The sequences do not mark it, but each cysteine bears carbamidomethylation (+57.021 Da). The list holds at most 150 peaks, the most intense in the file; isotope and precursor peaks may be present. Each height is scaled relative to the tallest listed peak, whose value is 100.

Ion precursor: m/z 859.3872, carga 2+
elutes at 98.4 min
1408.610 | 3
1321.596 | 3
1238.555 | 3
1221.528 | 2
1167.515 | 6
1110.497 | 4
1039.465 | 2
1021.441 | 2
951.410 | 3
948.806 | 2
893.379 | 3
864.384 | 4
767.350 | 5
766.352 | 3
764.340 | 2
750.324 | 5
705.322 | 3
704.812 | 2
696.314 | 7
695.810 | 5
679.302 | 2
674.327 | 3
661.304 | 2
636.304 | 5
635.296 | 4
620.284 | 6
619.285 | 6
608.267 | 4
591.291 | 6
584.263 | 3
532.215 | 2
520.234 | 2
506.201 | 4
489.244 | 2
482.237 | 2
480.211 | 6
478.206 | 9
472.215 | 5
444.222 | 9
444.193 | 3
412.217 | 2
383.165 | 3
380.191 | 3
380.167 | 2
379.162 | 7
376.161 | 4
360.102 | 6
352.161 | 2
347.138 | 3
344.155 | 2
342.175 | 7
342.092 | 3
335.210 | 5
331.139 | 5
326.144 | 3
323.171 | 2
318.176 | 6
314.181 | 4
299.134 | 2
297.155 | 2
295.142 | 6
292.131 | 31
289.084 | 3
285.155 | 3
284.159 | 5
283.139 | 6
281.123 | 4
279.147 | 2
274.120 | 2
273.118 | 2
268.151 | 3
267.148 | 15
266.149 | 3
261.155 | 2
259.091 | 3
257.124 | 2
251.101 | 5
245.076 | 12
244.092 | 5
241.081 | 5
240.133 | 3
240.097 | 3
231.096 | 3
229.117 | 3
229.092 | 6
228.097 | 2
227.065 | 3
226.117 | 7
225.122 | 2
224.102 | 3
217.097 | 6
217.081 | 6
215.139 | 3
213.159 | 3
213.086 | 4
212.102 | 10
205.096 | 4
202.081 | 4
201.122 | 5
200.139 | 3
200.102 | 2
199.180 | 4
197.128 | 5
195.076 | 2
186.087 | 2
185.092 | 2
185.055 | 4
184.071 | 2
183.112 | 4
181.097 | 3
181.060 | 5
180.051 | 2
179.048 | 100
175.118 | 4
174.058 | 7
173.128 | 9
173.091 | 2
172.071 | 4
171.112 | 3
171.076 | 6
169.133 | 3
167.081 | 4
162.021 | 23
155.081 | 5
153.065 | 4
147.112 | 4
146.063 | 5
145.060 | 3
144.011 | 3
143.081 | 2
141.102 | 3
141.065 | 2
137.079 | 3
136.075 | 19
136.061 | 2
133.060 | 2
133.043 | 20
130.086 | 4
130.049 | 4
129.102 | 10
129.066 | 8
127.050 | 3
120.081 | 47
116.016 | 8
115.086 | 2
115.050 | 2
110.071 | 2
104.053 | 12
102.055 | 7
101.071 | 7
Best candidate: FFGGNLMSGGAAGATSLC
Estimated probability: 99%
Alternative assignments: nothing close
Mods: only the fixed ones
Elemental formula: C73H112N20O24S2
Share of listed intensity explained: 43%
Backbone bonds with an ion: 12 of 17
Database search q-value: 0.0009
Protein match: ADP/ATP translocase (Bm5459, A0A0I9N461)
Protein's organism: Brugia malayi
Peptide ends: one end was not made by the enzyme
Order taken from the database: G4-L6, G9-A11
Assignments:
| m/z | ion |
|---|---|
| 104.053 | imm M |
| 120.081 | imm F |
| 133.043 | imm C(cam) |
| 179.048 | y1 |
| 180.051 | y1 isotope |
| 184.071 | int(SGG-H2O) |
| 186.087 | int(GGA) |
| 200.102 | int(GAA) |
| 202.081 | int(SGG) |
| 229.092 | int(GGN) |
| 257.124 | int(GGAA) |
| 267.148 | a2 |
| 268.151 | a2 isotope |
| 273.118 | int(SGGA) |
| 274.120 | y2-H2O |
| 285.155 | int(GNL) |
| 292.131 | y2 |
| 295.142 | b2 |
| 342.175 | int(GGNL) |
| 352.161 | b3 |
| 376.161 | int(FGGN) |
| 379.162 | y3 |
| 380.167 | y3 isotope |
| 480.211 | y4 |
| 506.201 | b5-NH3 |
| 608.267 | y6 |
| 619.285 | b6-NH3 |
| 636.304 | b6 |
| 679.302 | y7 |
| 750.324 | b7-NH3 |
| 767.350 | b7 |
| 864.384 | y10 |
| 951.410 | y11 |
| 1021.441 | b11-H2O |
| 1039.465 | b11 |
| 1110.497 | b12 |
| 1167.515 | b13 |
| 1221.528 | b14-NH3 |
| 1238.555 | b14 |
| 1321.596 | b15-H2O |
| 1408.610 | b16-H2O |

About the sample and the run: Material from Brugia malayi was analysed. The sample: material: microfilariae; time: microfilariae; treatment: PNGase F deglycosylation in 18O water; extract: total tryptic peptides (no enrichment). Proteins were digested with trypsin. Mass spectrometer: Q Exactive. Fragmentation method: HCD.